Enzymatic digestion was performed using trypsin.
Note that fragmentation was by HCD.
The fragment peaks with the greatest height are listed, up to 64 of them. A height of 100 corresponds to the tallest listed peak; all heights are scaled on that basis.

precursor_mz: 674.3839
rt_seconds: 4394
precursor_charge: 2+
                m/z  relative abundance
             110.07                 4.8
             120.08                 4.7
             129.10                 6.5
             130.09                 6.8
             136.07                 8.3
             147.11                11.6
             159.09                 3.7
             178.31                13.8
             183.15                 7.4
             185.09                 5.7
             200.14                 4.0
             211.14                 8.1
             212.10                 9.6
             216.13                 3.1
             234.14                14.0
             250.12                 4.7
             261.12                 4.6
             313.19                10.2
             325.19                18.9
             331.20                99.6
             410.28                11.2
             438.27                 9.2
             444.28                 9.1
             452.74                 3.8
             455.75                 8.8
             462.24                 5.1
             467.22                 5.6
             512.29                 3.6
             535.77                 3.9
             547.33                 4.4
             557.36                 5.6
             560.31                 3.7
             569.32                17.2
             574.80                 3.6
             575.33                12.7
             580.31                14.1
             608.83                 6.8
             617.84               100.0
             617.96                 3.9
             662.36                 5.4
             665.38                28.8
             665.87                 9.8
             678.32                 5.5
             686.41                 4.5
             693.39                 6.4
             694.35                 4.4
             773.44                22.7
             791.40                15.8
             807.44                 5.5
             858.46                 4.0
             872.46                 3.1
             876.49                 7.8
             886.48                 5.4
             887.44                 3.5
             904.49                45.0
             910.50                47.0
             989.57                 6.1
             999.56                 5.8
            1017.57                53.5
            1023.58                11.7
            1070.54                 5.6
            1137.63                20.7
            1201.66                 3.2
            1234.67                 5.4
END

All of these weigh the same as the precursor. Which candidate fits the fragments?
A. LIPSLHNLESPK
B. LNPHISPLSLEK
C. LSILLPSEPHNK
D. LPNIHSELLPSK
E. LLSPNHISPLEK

It's D: LPNIHSELLPSK. Matched b and y ions stand at 6 for A, 12 for B, 4 for C, 25 for D and 6 for E.

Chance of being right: 99%
Peaks accounted for: y1 at 147.11 | y2 at 234.14 | y3 at 331.20 | y4 at 444.28 | y5 at 557.36 | y6 at 686.41 | y7 at 773.44 | y8 at 910.50 | y8^2 at 455.75 | y9 at 1023.58 | y9^2 at 512.29 | y10 at 1137.63 | y10^2 at 569.32 | y11 at 1234.67 | y11^2 at 617.84 | b2 at 211.14 | b3 at 325.19 | b4 at 438.27 | b5 at 575.33 | b6 at 662.36 | b7 at 791.40 | b8 at 904.49 | b8^2 at 452.74 | b9 at 1017.57 | b11 at 1201.66 | y1-18 at 129.10 | y1-17 at 130.09 | y2-18 at 216.13 | y3-18 at 313.19 | y10-18^2 at 560.31 | y11-18^2 at 608.83 | b8-18 at 886.48 | b9-18 at 999.56 | a2 at 183.15 | a4 at 410.28 | a8 at 876.49 | precursor-18^2 at 665.38 | precursor-17^2 at 665.87 | int. PS at 185.09 | int. PN at 212.10 | int. PNIH at 462.24 | int. IHSE at 467.22 | int. PNIHSE at 678.32 | imm(H) at 110.07